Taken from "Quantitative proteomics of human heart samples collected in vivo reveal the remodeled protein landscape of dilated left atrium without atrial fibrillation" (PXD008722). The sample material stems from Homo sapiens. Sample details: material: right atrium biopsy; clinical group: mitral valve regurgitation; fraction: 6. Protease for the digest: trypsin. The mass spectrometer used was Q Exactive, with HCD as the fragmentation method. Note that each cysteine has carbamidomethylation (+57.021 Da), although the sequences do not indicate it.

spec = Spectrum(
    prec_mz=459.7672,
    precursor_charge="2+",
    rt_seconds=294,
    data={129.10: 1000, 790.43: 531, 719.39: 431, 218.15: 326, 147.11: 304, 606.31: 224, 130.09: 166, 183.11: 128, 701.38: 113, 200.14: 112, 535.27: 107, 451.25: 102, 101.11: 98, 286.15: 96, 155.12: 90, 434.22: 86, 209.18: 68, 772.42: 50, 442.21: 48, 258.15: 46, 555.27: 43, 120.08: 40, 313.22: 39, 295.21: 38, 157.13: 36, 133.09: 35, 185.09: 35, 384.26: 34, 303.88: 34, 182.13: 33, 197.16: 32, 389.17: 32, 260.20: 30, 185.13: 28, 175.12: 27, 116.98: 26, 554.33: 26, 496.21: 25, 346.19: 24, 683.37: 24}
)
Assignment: KALATSEAK
Match probability: 99%
Modified residues: none; Elemental formula: C39H71N11O14; Error: +1.8 ppm; Bonds covered: 7 of 8
Assignments:
147.11 y(1)
218.15 y(2)
434.22 y(4)
535.27 y(5)
606.31 y(6)
719.39 y(7)
790.43 y(8)
200.14 b(2)
313.22 b(3)
384.26 b(4)
701.38 b(7)
772.42 b(8)
129.10 y(1)-H2O
130.09 y(1)-NH3
182.13 b(2)-H2O
183.11 b(2)-NH3
295.21 b(3)-H2O
554.33 b(6)-H2O
683.37 b(7)-H2O
101.11 a(1)
451.25 precursor-NH3²⁺
157.13 int AL-CO
185.13 int AL
389.17 int ATSE